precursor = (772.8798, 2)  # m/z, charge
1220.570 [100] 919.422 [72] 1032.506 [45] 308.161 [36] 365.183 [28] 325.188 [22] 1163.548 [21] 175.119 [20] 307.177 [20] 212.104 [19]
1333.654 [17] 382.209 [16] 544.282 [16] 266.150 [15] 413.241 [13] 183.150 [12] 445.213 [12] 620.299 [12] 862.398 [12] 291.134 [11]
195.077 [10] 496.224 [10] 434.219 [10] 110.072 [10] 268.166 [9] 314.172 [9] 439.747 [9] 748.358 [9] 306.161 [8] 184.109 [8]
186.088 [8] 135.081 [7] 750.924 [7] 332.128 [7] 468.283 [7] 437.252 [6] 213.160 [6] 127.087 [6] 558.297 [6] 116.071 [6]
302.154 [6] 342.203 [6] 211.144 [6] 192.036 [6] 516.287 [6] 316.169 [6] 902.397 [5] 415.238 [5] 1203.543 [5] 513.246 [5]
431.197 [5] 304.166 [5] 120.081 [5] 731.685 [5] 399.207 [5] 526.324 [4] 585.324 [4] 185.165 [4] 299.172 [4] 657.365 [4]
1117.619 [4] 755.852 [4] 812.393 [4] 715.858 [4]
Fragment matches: 175.119 (y1 +R); 306.161 (y2 +M); 434.219 (y3 +Q); 620.299 (y4 +W); 748.358 (y5 +Q); 862.398 (y6 +N); 919.422 (y7 +G); 1032.506 (y8 +L); 1163.548 (y9 +M); 1220.570 (y10 +G); 1333.654 (y11 +L); 715.858 (y12^2 +P); 212.104 (b2 +NP); 325.188 (b3 +L); 382.209 (b4 +G); 513.246 (b5 +M); 902.397 (y7-NH3); 1203.543 (y10-NH3); 195.077 (b2-NH3); 307.177 (b3-H2O); 308.161 (b3-NH3); 365.183 (b4-NH3); 496.224 (b5-NH3); 184.109 (a2); 183.150 (internal PL-CO); 211.144 (internal PL); 268.166 (internal PLG); 302.154 (internal LGM); 399.207 (internal PLGM); 415.238 (internal LGML)
Shortlist:
1. NPLGMLGNQWQMR (confidence 99%)
Mods: none | Calculated mass: 1543.7388 Da | Error: +4.0 ppm | Matched intensity: 70% | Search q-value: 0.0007 | From protein: Alpha/beta hydrolase (NITINOP_0059, A0A0S4KKT2) | Order taken from the database: none

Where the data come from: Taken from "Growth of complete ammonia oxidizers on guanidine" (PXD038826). Derived from Candidatus Nitrospira inopinata. The sample was digested using trypsin. For these measurements the instrument was Q Exactive HF and fragmentation was done by HCD.